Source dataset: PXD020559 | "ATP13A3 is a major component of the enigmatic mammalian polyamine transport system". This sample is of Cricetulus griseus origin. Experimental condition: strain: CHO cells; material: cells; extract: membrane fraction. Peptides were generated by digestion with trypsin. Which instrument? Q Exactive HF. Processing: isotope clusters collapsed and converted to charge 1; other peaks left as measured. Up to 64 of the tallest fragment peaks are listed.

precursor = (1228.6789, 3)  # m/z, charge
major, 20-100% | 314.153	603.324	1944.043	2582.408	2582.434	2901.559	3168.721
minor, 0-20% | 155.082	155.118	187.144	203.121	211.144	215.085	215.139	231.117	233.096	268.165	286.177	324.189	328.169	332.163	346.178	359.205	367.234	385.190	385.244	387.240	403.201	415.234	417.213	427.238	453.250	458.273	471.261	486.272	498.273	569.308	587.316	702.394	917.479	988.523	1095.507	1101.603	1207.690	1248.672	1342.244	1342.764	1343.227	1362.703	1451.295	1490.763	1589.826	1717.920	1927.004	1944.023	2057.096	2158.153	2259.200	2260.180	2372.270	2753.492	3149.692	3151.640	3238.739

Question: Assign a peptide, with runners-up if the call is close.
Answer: VMTIAPGLFATPLLTTLPEKVQNFLASQVPFPSR (0.98)

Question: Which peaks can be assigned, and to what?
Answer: y29 = 3168.721, y23 = 2582.434, y17 = 1944.043, y5 = 603.324, b3-H2O = 314.153, y26 = 2901.559, b3 = 332.163, int. PGL = 268.165, int. TIA = 286.177, y9 = 988.523, int. MTIA = 417.213, y14 = 1589.826, int. MTI-H2O = 328.169, y8 = 917.479, y13 = 1490.763, b2 = 231.117, y18 = 2057.096, a2 = 203.121, b5-H2O = 498.273, int. TI-CO = 187.144, b4-H2O = 427.238, y11 = 1248.672, int. TI = 215.139, y10 = 1101.603, y6 = 702.394, y15 = 1717.920, int. MT-H2O = 215.085, int. PGLFAT = 587.316, int. MT = 233.096, int. MTI = 346.178, y20 = 2259.200, y24²⁺ = 1342.244, int. PGLF = 415.234, y17-NH3 = 1927.004, int. PG = 155.082, y21 = 2372.270, y12 = 1362.703, int. PGLFA = 486.272, int. PL = 211.144, y19 = 2158.153, y26²⁺ = 1451.295, y3 = 359.205

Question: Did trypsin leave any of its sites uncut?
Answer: Uncut after K20; total 1.

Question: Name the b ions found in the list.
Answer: b2 and b3.